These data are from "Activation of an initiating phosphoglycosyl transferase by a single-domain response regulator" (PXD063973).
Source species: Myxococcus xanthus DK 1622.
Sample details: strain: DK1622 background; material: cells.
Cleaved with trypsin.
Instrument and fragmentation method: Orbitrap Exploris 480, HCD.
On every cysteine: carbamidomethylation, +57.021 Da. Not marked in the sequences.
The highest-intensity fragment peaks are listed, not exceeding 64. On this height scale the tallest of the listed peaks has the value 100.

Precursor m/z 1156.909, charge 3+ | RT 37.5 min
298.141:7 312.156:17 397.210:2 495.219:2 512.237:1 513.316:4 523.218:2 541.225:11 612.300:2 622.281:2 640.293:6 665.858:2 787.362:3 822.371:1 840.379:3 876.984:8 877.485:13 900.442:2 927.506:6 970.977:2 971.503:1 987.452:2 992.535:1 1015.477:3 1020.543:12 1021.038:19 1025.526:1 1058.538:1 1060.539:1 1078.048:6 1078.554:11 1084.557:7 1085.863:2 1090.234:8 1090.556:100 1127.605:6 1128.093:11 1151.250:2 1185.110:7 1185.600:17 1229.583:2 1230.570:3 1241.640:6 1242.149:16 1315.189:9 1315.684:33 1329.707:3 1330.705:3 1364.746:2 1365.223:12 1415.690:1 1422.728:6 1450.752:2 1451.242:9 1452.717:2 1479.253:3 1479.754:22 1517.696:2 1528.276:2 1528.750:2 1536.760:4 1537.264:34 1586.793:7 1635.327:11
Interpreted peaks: 513.316 (y5); 1329.707 (y12); 876.984 (y16^2); 927.506 (y17^2 +T); 1020.543 (y19^2 +GE); 1078.048 (y20^2 +D); 1127.605 (y21^2 +V); 1185.110 (y22^2 +D); 1241.640 (y23^2 +L); 1315.189 (y24^2 +F); 1450.752 (y27^2 +GDV); 1479.253 (y28^2 +G); 1536.760 (y29^2 +D); 298.141 (b3 +AEP); 397.210 (b4 +V); 512.237 (b5 +D); 840.379 (b9); 987.452 (b10 +F); 1528.276 (y29-17^2); 822.371 (b9-18); 1151.250 (precursor-17^3); 877.485 (y16^2+i); 1021.038 (y19^2+i); 1078.554 (y20^2+i); 1242.149 (y23^2+i); 1330.705 (y12+i)
Rank 1: AEPVDGGDVFLDVDGETPGRLPCTMTLLPGAIR - very likely
Modified residues: only the fixed ones; Elemental formula: C150H242N40O50S2; Backbone bonds with an ion: 14 of 32; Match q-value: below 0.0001; Source protein: DAGKc domain-containing protein (MXAN_4683, Q1D3C4); Protein positions: 272-304; Species: Myxococcus xanthus; Order not shown by the fragments: A1-P3, G7-V9, G15-E16, P18-L21, P22-L28, P29-R33